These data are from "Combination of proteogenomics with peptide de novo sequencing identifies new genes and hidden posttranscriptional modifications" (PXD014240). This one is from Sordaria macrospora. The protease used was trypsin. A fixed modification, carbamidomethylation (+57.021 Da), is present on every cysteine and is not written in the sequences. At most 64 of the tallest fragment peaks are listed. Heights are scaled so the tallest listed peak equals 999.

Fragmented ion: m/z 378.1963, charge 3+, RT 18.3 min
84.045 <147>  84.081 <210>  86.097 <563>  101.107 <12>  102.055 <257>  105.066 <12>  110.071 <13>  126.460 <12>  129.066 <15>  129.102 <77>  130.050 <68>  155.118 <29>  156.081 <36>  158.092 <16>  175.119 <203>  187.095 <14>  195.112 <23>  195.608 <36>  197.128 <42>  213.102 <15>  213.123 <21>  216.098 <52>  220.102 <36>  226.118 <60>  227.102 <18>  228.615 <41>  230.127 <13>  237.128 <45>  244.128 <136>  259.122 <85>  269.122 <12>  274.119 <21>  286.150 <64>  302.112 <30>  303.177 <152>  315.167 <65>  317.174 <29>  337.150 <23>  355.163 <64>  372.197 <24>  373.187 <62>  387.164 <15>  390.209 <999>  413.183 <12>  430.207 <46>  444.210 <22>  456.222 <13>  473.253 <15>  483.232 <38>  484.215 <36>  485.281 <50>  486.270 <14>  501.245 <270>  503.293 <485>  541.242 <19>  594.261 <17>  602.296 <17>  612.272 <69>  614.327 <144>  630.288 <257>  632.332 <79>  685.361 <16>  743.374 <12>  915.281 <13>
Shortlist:
1. KDWAELSQR [firm]
Modifications: none
Molecular formula: C49H77N15O16
Theoretical neutral mass: 1131.5673 Da
Precursor error: -0.2 ppm
Cleavages seen: 7 of 8
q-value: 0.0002
Neutral mass: 1131.567 Da
Termini: one end was not made by the enzyme
Order not fixed by the main ion series: K1-D2
Peak identities:
ion	m/z
imm. E-18	84.045
imm. K-17	84.081
imm. L/I	86.097
a1	101.107
imm. E	102.055
y1-17	158.092
y1	175.119
y3-17^2	187.095
y3^2	195.608
internal-SQ	216.098
b2-18	226.118
b2-17	227.102
b2	244.128
internal-DW-28	274.119
y2-17	286.150
internal-DW	302.112
y2	303.177
y3-18	372.197
internal-WAE	387.164
y3	390.209
b3-17	413.183
b3	430.207
a4	473.253
b4-18	483.232
b4-17	484.215
y4-18	485.281
y4-17	486.270
b4	501.245
y4	503.293
a5	602.296
b5-18	612.272
y5-18	614.327
b5	630.288
y5	632.332
y6-18	685.361
b6	743.374